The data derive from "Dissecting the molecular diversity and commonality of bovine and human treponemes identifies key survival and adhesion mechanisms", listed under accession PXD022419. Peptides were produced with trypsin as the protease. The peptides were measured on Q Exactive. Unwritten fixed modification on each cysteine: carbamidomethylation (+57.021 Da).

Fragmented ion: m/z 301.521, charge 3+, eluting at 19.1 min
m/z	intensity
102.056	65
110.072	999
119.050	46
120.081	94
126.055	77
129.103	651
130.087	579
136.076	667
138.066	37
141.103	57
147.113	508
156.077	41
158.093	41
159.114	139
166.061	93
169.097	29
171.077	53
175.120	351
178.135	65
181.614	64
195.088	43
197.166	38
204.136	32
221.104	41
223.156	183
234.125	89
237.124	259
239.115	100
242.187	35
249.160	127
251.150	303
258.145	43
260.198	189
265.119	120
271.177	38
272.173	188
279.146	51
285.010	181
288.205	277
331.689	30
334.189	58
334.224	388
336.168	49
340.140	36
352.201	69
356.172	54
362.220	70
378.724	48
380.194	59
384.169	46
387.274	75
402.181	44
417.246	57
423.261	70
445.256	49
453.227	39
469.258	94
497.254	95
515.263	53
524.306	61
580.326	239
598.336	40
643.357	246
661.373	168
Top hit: KLHTYIK
Estimated confidence: high, 99%
Mods: none | Calculated monoisotopic mass: 901.5385 Da | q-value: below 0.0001 | Precursor neutral mass: 901.541 Da | Stretches of unproven order: K1-L2
Fragment matches:
| m/z | ion |
|---|---|
| 147.113 | y(1) |
| 260.198 | y(2) |
| 423.261 | y(3) |
| 524.306 | y(4) |
| 661.373 | y(5) |
| 242.187 | b(2) |
| 643.357 | b(5) |
| 378.724 | b(6)^2 |
| 129.103 | y(1)-H2O |
| 130.087 | y(1)-NH3 |
| 362.220 | b(3)-NH3 |
| 181.614 | b(3)-NH3^2 |
| 221.104 | internal-HT-H2O |
| 223.156 | internal-LH-CO |
| 237.124 | internal-TY-CO |
| 239.115 | internal-HT |
| 251.150 | internal-LH |
| 265.119 | internal-TY |
| 334.189 | internal-LHT-H2O |
| 352.201 | internal-LHT |
| 384.169 | internal-HTY-H2O |
| 402.181 | internal-HTY |
| 515.263 | internal-LHTY |
| 110.072 | imm(H) |
| 136.076 | imm(Y) |